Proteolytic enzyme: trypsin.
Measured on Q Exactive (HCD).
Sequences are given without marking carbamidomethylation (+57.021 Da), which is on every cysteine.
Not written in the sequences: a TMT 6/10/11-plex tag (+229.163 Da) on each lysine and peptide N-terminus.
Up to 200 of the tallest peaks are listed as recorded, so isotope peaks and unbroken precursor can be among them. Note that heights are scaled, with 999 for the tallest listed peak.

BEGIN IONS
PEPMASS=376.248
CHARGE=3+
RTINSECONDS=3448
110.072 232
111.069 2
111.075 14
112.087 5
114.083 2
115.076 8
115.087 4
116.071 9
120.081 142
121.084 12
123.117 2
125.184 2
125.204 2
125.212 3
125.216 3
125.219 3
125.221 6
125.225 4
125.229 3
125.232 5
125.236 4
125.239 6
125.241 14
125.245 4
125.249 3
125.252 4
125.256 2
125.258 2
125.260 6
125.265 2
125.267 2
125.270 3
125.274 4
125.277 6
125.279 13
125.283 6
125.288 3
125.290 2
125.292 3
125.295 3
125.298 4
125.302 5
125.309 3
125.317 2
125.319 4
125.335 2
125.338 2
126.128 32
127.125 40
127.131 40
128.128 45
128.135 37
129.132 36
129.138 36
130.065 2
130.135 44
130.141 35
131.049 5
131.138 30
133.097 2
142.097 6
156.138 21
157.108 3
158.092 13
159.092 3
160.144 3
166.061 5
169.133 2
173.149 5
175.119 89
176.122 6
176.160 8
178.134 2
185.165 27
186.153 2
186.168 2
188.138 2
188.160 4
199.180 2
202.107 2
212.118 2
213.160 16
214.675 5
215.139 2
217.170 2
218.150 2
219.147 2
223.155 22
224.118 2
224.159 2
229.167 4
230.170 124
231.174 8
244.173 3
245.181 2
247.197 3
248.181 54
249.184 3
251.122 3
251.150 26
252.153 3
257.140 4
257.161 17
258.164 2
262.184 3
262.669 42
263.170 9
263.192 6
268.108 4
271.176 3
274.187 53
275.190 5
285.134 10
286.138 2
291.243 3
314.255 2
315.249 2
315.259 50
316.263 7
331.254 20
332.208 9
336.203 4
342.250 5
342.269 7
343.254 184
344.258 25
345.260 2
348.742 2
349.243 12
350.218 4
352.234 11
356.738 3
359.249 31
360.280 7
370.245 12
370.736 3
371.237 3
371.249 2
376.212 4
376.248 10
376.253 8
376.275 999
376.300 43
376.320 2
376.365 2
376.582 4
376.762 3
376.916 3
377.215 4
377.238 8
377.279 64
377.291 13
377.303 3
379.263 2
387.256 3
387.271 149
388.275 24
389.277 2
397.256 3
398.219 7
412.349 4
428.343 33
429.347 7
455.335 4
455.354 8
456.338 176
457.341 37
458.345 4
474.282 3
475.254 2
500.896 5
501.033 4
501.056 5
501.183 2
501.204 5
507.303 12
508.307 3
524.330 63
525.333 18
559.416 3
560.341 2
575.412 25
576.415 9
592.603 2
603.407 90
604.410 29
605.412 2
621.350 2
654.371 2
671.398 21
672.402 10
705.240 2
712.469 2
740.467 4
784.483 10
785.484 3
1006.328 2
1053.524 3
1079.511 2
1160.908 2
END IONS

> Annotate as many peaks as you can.
imm(H) 110.072
b1 343.254
b2 456.338
y3 387.271
imm(F) 120.081
whole tag 230.170
b3 603.407
y1 175.119
y4 524.330
y2 274.187
a1 315.259
tag reporter 128.128
tag reporter 130.135
y4²⁺ 262.669
tag reporter 127.131
tag reporter 127.125
tag reporter 128.135
b2+i 457.341
tag reporter 129.138
tag reporter 129.132
tag reporter 130.141
a2 428.343
tag reporter 126.128
tag reporter 131.138
b3+i 604.410
LV-CO internal 185.165
HL internal 251.150
a3 575.412
b1+i 344.258
y3+i 388.275
HL-CO internal 223.155
y5 671.398
y4+i 525.333
y2-NH3 257.161
LV internal 213.160
imm(H)+i 111.075
y1-NH3 158.092
y4-NH3 507.303
imm(F)+i 121.084
precursor-H2O³⁺ 370.245
FH internal 285.134
precursor³⁺ 376.248
y6 784.483
y5+i 672.402
y4²⁺+i 263.170
a3+i 576.415
whole tag+i 231.174
a1+i 316.263
IFH internal 398.219
a2+i 429.347
y1+i 176.122
imm(R-NH3) 112.087
y2+i 275.190
HLV internal 350.218
FH-CO internal 257.140
b4 740.467
y5²⁺ 336.203
b2+2i 458.345
y6+i 785.484
b4²⁺ 370.736
y4-NH3+i 508.307
y1-H2O 157.108
b4²⁺+i 371.237
HL internal+i 252.153
y2-NH3+i 258.164
LV-CO internal+i 186.168
b1+2i 345.260
y5-NH3 654.371
a4 712.469
FH internal+i 286.138
y3+2i 389.277
HL-CO internal+i 224.159
b3+2i 605.412

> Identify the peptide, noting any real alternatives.
LIFHLVR (prob. 0.99)

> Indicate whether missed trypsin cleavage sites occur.
No, none.